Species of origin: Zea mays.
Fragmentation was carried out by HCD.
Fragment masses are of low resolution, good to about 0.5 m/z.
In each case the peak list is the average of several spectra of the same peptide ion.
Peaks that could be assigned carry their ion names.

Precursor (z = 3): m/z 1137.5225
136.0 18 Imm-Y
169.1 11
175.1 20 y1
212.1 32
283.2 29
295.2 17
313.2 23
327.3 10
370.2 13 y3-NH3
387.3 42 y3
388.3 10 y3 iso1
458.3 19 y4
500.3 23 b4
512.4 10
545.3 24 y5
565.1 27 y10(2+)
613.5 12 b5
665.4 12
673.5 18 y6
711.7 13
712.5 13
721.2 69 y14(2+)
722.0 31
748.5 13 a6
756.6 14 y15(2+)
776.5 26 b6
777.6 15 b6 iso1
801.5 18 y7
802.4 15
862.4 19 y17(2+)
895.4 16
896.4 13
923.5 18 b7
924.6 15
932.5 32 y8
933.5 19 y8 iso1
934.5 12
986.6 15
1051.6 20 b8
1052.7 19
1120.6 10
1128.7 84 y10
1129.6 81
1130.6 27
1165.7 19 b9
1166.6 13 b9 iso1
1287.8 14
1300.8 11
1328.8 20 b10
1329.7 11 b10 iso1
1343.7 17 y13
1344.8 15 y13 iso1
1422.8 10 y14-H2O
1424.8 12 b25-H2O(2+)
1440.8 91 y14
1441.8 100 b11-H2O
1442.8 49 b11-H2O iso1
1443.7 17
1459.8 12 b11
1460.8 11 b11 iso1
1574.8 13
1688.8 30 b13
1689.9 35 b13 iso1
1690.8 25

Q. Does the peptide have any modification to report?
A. No, none to report.

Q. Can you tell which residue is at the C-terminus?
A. Arginine (R).

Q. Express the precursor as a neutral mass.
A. The value is 3409.546 Da, the product of (m/z − 1.00728) and 3.

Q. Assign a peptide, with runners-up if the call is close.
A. VREDLYFQNYMNDPNAPGGTPVMQQSAPDR
ID confidence: firm, 99%

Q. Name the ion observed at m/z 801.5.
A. What appears at m/z 801.5 is y7, namely the last 7 residues (QQSAPDR), charge 1+.